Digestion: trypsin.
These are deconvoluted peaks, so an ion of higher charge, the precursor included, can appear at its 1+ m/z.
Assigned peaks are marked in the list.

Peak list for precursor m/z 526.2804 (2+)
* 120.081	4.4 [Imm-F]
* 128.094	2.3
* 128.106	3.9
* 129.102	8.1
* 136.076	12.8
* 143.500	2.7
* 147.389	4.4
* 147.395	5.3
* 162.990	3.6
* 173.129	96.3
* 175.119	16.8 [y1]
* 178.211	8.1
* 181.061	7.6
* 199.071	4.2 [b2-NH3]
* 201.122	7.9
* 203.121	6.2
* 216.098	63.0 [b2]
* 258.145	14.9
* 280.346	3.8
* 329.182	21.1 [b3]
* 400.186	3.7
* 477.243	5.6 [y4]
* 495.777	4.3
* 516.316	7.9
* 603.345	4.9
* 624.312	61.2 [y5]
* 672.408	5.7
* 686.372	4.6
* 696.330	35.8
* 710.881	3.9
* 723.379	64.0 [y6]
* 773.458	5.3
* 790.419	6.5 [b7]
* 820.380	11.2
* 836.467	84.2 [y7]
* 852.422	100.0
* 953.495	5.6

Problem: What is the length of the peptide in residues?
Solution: 9 amino acid residues.

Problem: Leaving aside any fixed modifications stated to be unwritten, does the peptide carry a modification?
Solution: No.

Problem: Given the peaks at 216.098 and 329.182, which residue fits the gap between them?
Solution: Difference 113.084, in line with leucine or isoleucine (L/I) (residue mass 113.084).

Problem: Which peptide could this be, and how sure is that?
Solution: SQLVFQSSR (confident, 99%)

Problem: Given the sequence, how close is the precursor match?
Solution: Calculation gives m/z 526.2802, hence an error of +0.4 ppm.

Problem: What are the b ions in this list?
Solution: b2, b3 and b7.